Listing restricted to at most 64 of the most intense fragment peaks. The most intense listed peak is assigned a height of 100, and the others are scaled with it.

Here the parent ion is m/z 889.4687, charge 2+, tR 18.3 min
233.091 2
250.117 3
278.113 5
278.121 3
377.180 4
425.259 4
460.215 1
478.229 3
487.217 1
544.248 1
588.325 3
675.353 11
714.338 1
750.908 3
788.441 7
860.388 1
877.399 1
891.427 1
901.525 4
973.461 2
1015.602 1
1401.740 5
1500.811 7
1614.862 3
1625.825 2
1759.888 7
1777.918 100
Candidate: YNVTGNDLLISYHIR
Certainty: fairly confident, 90%
Mods: none; Molecular formula: C80H124N22O24; Theoretical neutral mass: 1776.9159 Da; Matched intensity: 89%; Organism: Saccharomyces cerevisiae
Fragment ions: 425.259 y3; 588.325 y4; 675.353 y5; 788.441 y6; 901.525 y7; 1401.740 y12; 1500.811 y13; 750.908 y13^2; 1614.862 y14; 278.113 b2; 377.180 b3; 478.229 b4; 877.399 b8; 460.215 b4-H2O; 860.388 b8-NH3; 973.461 b9-NH3; 250.117 a2; 1777.918 prec

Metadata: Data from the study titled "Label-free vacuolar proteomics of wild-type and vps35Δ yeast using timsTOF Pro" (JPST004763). This one is from Saccharomyces cerevisiae. Experimental condition: strain: BY4741; material: isolated vacuoles; genotype: vps35 deletion; time: stationary phase. Peptides were produced with trypsin as the protease. Analysis was carried out on timsTOF Pro.